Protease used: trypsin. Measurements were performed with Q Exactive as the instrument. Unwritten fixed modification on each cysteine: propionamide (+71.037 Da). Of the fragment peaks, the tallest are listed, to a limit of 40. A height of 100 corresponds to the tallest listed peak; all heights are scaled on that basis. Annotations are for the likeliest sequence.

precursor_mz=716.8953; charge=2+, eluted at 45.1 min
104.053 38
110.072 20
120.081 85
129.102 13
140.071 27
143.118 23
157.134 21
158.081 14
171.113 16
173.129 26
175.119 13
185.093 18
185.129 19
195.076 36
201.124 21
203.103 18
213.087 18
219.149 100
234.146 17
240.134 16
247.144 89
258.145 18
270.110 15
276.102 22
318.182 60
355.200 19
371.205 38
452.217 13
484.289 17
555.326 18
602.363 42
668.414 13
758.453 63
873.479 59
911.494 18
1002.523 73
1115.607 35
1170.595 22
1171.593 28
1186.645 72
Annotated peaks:
ion	m/z
y1 +R	175.12
y5	602.36
y7 +GV	758.45
y8 +D	873.48
y9 +E	1002.52
y10 +L	1115.61
y11 +A	1186.65
b2 +FV	247.14
b3 +A	318.18
a2	219.15
internal-VA-28	143.12
internal-AL-28	157.13
internal-VA	171.11
internal-SL-28	173.13
internal-AL	185.13
internal-SL	201.12
Imm-F	120.08
Best match: FVALEDGVSLLNR
Estimated confidence: 99%
Modifications: none | Formula: C64H105N17O20 | Monoisotopic mass: 1431.7722 Da | Share of listed intensity explained: 63% | Backbone bonds with an ion: 7 of 12 | Order taken from the database: F1-V2, G7-V8, S9-N12
Another precursor seems to contribute: ETGLSLSGMVMQNELALHSK, 3+, precursor 715.70. Ions: y2 234.15, y3 371.21, y4 484.29, y5 555.33, y6 668.41, y8 911.49, y10 1170.60